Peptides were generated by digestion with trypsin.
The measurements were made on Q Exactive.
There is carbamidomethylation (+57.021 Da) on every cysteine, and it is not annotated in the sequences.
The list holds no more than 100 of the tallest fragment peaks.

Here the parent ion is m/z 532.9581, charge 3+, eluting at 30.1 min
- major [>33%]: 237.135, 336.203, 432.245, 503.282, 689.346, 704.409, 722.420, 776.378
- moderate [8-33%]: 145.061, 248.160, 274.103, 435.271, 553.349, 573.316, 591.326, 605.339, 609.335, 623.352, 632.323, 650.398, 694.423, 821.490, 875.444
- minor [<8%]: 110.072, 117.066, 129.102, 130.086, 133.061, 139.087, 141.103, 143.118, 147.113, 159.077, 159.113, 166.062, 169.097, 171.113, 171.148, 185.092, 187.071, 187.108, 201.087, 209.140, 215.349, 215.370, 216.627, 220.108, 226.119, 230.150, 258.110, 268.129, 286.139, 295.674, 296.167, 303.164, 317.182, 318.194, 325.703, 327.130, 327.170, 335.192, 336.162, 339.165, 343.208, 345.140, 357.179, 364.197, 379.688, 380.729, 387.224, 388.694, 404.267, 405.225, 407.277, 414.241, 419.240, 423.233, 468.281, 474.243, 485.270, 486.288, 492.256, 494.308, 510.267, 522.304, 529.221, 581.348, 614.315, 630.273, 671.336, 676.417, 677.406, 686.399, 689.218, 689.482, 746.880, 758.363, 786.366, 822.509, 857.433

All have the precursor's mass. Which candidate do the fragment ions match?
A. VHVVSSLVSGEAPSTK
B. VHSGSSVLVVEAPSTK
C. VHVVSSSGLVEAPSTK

The answer is A.

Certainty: secure
Peak annotations: 110.072 (H immonium) | 117.066 (internal SG-CO) | 129.102 (y1-H2O) | 130.086 (y1-NH3) | 141.103 (internal AP-CO) | 145.061 (internal SG) | 147.113 (y1) | 159.077 (internal GE-CO) | 159.113 (internal VS-CO) | 169.097 (internal AP) | 185.092 (internal PS) | 187.071 (internal GE) | 187.108 (internal VS) | 201.087 (internal EA) | 209.140 (a2) | 216.627 (y4^2) | 230.150 (y2-H2O) | 237.135 (b2) | 248.160 (y2) | 258.110 (internal GEA) | 268.129 (internal PST-H2O) | 274.103 (internal SGE) | 286.139 (internal PST) | 296.167 (b6-H2O^2) | 317.182 (y3-H2O) | 318.194 (b3-H2O) | 335.192 (y3) | 336.203 (b3) | 345.140 (internal SGEA) | 357.179 (internal APST) | 379.688 (y8-H2O^2) | 387.224 (internal VSSL) | 388.694 (y8^2) | 407.277 (a4) | 423.233 (internal HVVS) | 432.245 (y4) | 435.271 (b4) | 485.270 (y5-H2O) | 494.308 (a5) | 503.282 (y5) | 522.304 (b5) | 591.326 (b6-H2O) | 609.335 (b6) | 614.315 (y6-H2O) | 632.323 (y6) | 671.336 (y7-H2O) | 689.346 (y7) | 694.423 (a7) | 704.409 (b7-H2O) | 722.420 (b7) | 758.363 (y8-H2O) | 776.378 (y8) | 821.490 (b8) | 857.433 (y9-H2O) | 875.444 (y9)